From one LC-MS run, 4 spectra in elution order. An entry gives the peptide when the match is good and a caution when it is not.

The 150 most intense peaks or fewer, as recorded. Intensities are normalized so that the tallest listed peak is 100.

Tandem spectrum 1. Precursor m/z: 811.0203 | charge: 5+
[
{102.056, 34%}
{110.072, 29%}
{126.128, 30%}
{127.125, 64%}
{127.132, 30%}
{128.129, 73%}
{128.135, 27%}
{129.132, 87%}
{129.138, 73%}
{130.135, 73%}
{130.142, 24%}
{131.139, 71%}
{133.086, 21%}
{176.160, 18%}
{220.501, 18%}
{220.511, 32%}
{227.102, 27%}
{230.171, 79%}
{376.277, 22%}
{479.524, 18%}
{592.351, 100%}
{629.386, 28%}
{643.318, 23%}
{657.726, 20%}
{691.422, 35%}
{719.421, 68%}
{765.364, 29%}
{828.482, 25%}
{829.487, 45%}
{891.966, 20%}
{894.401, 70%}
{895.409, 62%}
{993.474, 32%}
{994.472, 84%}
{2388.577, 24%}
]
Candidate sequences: {"(tmt)-YQDEEVLPPEHIS(ph)PQVTNEVLGPELVHVSEK(tmt) via the M+1 peak": "45%", "(tmt)-YQDEEVLPPEHISPQVT(ph)NEVLGPELVHVSEK(tmt) via the M+1 peak": "5%", "(tmt)-YQDEEVLPPEHIS(ph)PQVTN(deam)EVLGPELVHVSEK(tmt)": "5%", "something else": "45%"}
Marked peaks for the leading candidate:
| m/z | ion |
|---|---|
| 102.056 | E immonium |
| 110.072 | H immonium |
| 126.128 | reporter ion |
| 127.125 | reporter ion |
| 127.132 | reporter ion |
| 128.129 | reporter ion |
| 128.135 | reporter ion |
| 129.132 | reporter ion |
| 129.138 | reporter ion |
| 130.135 | reporter ion |
| 130.142 | reporter ion |
| 131.139 | reporter ion |
| 230.171 | cleaved tag |
| 376.277 | y1 |
| 592.351 | y3 |
| 691.422 | y4 |
| 765.364 | b4 |
| 828.482 | y5 |
| 829.487 | y5+i |
| 894.401 | b5 |
| 895.409 | b5+i |
| 993.474 | b6 |
| 994.472 | b6+i |

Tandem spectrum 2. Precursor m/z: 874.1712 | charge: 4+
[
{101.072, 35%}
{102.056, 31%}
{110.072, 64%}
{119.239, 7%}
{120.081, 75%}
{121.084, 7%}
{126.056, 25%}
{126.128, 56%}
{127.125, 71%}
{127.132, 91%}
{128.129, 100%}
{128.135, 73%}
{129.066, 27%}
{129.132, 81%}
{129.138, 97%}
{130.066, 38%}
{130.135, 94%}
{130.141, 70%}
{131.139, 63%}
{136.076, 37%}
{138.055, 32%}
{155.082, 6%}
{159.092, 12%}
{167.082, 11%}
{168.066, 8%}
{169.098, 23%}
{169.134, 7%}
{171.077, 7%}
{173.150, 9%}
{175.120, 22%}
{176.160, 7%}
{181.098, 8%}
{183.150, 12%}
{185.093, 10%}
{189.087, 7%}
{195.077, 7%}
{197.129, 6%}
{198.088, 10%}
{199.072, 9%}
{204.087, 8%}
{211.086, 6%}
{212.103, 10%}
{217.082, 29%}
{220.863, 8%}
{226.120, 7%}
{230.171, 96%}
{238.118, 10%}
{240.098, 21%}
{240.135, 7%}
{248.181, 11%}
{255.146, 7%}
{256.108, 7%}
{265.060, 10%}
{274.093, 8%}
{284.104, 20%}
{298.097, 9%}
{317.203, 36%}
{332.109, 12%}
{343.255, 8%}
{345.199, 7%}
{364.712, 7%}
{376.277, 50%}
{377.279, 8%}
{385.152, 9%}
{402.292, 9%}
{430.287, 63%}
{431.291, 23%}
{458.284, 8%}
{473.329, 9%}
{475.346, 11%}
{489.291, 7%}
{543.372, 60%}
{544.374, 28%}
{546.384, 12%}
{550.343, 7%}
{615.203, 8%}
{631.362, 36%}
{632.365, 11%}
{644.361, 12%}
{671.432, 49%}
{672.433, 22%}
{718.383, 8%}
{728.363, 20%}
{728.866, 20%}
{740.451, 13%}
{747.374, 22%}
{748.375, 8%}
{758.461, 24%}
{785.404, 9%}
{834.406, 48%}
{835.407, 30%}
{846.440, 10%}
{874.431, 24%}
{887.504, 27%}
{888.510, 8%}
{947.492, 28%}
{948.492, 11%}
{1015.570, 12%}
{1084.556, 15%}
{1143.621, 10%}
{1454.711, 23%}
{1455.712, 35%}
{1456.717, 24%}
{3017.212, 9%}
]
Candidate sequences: {"(tmt)-SLLQSEQQPS(ph)WTDDLPLC(cam)HLSGVGSASNR via the M+2 peak": "65%", "(tmt)-SLLQSEQQPSWT(ph)DDLPLC(cam)HLSGVGSASNR via the M+2 peak": "35%"}
Positional isomers that this scan does not fully resolve.
Marked peaks for the leading candidate:
| m/z | ion |
|---|---|
| 101.072 | Q immonium |
| 102.056 | E immonium |
| 110.072 | H immonium |
| 126.128 | reporter ion |
| 127.125 | reporter ion |
| 127.132 | reporter ion |
| 128.129 | reporter ion |
| 128.135 | reporter ion |
| 129.132 | reporter ion |
| 129.138 | reporter ion |
| 130.135 | reporter ion |
| 130.141 | reporter ion |
| 131.139 | reporter ion |
| 159.092 | W immonium |
| 175.120 | y1 |
| 230.171 | cleaved tag |
| 317.203 | b1 |
| 332.109 | int. TDD |
| 402.292 | a2 |
| 430.287 | b2 |
| 431.291 | b2+i |
| 543.372 | b3 |
| 544.374 | b3+i |
| 671.432 | b4 |
| 672.433 | b4+i |
| 740.451 | b5-H2O |
| 747.374 | y8 |
| 748.375 | y8+i |
| 758.461 | b5 |
| 834.406 | y9 |
| 835.407 | y9+i |
| 887.504 | b6 |
| 888.510 | b6+i |
| 947.492 | y10 |
| 948.492 | y10+i |
| 1015.570 | b7 |
| 1084.556 | y11 |
| 1143.621 | b8 |
| 1454.711 | y14 |
| 1455.712 | y14+i |
| 1456.717 | y14+2i |

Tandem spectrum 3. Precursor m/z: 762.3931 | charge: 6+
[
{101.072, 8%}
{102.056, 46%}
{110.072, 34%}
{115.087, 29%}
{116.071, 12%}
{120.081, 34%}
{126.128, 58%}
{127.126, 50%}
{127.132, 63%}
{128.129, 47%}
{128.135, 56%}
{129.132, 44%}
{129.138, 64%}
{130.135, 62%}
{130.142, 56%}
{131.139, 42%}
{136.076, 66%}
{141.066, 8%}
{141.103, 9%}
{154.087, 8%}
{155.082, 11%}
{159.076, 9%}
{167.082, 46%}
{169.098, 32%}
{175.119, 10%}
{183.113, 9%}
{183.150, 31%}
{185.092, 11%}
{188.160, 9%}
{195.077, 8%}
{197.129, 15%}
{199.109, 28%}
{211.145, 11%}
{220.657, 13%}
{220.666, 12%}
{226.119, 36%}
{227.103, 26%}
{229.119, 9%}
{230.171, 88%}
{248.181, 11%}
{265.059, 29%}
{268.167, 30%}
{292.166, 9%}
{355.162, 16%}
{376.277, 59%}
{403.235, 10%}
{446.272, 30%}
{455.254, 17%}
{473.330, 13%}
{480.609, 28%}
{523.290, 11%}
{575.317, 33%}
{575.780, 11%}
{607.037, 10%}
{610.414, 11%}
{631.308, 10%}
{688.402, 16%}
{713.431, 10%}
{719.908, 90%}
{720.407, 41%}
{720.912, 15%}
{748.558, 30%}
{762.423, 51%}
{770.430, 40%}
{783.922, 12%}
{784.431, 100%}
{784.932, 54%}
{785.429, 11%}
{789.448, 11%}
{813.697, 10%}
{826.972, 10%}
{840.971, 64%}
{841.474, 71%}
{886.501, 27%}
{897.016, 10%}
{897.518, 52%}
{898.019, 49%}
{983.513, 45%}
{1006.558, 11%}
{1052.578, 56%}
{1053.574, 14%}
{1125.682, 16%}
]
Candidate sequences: {"(tmt)-GVHK(tmt)EGSLGDELLPLGYAEPEPQEGASAGAPS(ph)PTLELASR via the M+1 peak": "85%", "something else": "15%"}
Calculated monoisotopic mass: 4567.2889 Da; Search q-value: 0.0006; Order not shown by the fragments: G1-D10, P14-A30, P31-S32, L37-S39
Marked peaks:
| m/z | ion |
|---|---|
| 101.072 | Q immonium |
| 102.056 | E immonium |
| 110.072 | H immonium |
| 126.128 | reporter ion |
| 127.126 | reporter ion |
| 127.132 | reporter ion |
| 128.129 | reporter ion |
| 128.135 | reporter ion |
| 129.132 | reporter ion |
| 129.138 | reporter ion |
| 130.135 | reporter ion |
| 130.142 | reporter ion |
| 131.139 | reporter ion |
| 136.076 | Y immonium |
| 175.119 | y1 |
| 226.119 | int. GAP |
| 230.171 | cleaved tag |
| 268.167 | int. PLG |
| 355.162 | int. EPQ |
| 446.272 | y4 |
| 523.290 | b11(3+) |
| 575.317 | y5 |
| 575.780 | y10(2+) |
| 631.308 | int. PLGYAE |
| 688.402 | y6 |
| 719.908 | b10(2+) |
| 720.407 | b10(2+)+i |
| 720.912 | b10(2+)+2i |
| 784.431 | b11(2+) |
| 784.932 | b11(2+)+i |
| 785.429 | b11(2+)+2i |
| 789.448 | y7 |
| 840.971 | b12(2+) |
| 841.474 | b12(2+)+i |
| 886.501 | y8 |
| 897.518 | b13(2+) |
| 898.019 | b13(2+)+i |
| 1052.578 | y10-H3PO4 |
| 1053.574 | y10-H3PO4+i |

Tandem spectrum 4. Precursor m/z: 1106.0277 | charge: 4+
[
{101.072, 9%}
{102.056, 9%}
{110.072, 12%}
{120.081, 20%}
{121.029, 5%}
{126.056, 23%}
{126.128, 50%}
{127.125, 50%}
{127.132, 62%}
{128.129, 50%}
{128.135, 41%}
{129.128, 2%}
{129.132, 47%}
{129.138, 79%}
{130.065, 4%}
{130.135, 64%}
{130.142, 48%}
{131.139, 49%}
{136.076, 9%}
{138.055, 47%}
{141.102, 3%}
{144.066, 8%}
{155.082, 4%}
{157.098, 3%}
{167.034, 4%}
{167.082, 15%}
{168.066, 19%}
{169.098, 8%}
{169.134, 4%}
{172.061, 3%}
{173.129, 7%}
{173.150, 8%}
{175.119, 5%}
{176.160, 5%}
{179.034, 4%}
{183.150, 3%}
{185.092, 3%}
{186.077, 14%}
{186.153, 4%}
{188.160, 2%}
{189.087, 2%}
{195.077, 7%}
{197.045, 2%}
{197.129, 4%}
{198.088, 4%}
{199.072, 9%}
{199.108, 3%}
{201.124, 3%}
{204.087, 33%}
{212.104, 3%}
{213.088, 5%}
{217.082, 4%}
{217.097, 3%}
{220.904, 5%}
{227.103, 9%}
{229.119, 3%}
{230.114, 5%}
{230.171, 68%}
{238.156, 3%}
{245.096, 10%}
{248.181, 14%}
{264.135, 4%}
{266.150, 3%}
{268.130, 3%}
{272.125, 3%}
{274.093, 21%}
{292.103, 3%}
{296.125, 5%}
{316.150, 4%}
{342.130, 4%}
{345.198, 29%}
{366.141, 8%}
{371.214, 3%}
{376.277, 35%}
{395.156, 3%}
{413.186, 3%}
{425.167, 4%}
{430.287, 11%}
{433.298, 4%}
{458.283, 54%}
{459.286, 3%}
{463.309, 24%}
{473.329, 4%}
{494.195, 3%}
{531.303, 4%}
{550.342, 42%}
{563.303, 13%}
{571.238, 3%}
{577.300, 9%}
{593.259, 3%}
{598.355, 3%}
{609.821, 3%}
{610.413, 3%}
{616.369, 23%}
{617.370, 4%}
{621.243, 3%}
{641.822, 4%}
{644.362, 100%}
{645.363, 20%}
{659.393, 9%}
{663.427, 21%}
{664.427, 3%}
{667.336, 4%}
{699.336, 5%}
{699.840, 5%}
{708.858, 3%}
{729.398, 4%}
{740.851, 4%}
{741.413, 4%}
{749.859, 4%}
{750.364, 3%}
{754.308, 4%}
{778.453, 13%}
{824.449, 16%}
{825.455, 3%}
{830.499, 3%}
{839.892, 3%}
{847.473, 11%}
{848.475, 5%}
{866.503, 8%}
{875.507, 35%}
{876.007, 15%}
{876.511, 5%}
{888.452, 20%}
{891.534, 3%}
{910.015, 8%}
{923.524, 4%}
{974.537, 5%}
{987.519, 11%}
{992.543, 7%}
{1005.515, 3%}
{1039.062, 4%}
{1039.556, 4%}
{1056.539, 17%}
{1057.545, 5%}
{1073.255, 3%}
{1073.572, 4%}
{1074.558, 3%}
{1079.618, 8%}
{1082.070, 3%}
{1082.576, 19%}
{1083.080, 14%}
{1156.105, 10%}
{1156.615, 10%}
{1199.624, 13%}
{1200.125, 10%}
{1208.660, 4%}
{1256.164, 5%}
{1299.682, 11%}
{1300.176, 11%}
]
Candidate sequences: {"(tmt)-DLWPM(ox)VS(ph)PEDTQSLSFSEES(ph)PSK(tmt)ETSLDISSK(tmt) via the M+1 peak": "90%", "(tmt)-DLWPM(ox)VS(ph)PEDTQSLSFSEESPS(ph)K(tmt)ETSLDISSK(tmt) via the M+1 peak": "5%"}
Positional isomers that this scan does not fully resolve.
Calculated monoisotopic mass: 4419.0614 Da; Order not shown by the fragments: S7-S20, P21-K23, T25-S26
Marked peaks for the leading candidate:
| m/z | ion |
|---|---|
| 101.072 | Q immonium |
| 102.056 | E immonium |
| 120.081 | F immonium |
| 126.128 | reporter ion |
| 127.125 | reporter ion |
| 127.132 | reporter ion |
| 128.129 | reporter ion |
| 128.135 | reporter ion |
| 129.128 | reporter ion |
| 129.132 | reporter ion |
| 129.138 | reporter ion |
| 130.135 | reporter ion |
| 130.142 | reporter ion |
| 131.139 | reporter ion |
| 157.098 | int. PS-CO |
| 167.082 | int. PS-H2O |
| 173.129 | int. SL-CO |
| 185.092 | int. PS |
| 189.087 | int. TS |
| 199.072 | int. DT-H2O |
| 199.108 | int. PE-CO |
| 201.124 | int. SL |
| 212.104 | int. TQ-H2O |
| 217.082 | int. DT |
| 227.103 | int. PE |
| 229.119 | int. LD |
| 230.114 | int. TQ |
| 230.171 | cleaved tag |
| 245.096 | int. PM(ox) |
| 316.150 | int. SLD |
| 342.130 | int. PED |
| 345.198 | b1 |
| 376.277 | y1 |
| 430.287 | a2 |
| 458.283 | b2 |
| 459.286 | b2+i |
| 463.309 | y2 |
| 531.303 | y8-H2O(2+) |
| 550.342 | y3 |
| 571.238 | int. PEDTQ |
| 616.369 | a3 |
| 617.370 | a3+i |
| 644.362 | b3 |
| 645.363 | b3+i |
| 663.427 | y4 |
| 664.427 | y4+i |
| 741.413 | b4 |
| 778.453 | y5 |
| 824.449 | b5-CH4SO |
| 825.455 | b5-CH4SO+i |
| 866.503 | y12-H2O(2+) |
| 875.507 | y12(2+) |
| 876.007 | y12(2+)+i |
| 876.511 | y12(2+)+2i |
| 888.452 | b5 |
| 891.534 | y6 |
| 910.015 | y13-H3PO4(2+) |
| 923.524 | b6-CH4SO |
| 974.537 | y14-H3PO4(2+) |
| 987.519 | b6 |
| 1039.062 | y15-H3PO4(2+) |
| 1039.556 | y15-H3PO4(2+)+i |
| 1056.539 | b7-H3PO4 |
| 1057.545 | b7-H3PO4+i |
| 1079.618 | y8 |
| 1082.576 | y16-H3PO4(2+) |
| 1083.080 | y16-H3PO4(2+)+i |
| 1156.105 | y17-H3PO4(2+) |
| 1156.615 | y17-H3PO4(2+)+i |
| 1199.624 | y18-H3PO4(2+) |
| 1200.125 | y18-H3PO4(2+)+i |
| 1208.660 | y9 |
| 1256.164 | y19-H3PO4(2+) |
| 1299.682 | y20-H3PO4(2+) |
| 1300.176 | y20-H3PO4(2+)+i |

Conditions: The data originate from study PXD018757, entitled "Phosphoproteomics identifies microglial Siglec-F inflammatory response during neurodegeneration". Sample organism: Mus musculus. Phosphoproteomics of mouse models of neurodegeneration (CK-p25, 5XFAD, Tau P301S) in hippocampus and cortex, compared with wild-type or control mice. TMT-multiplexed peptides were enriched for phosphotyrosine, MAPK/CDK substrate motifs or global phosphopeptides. Conditions of this sample: method: TMT labelled, phosphopeptide enrichment, LC-MS/MS. The enzyme used for digestion was trypsin. Fragmentation = HCD.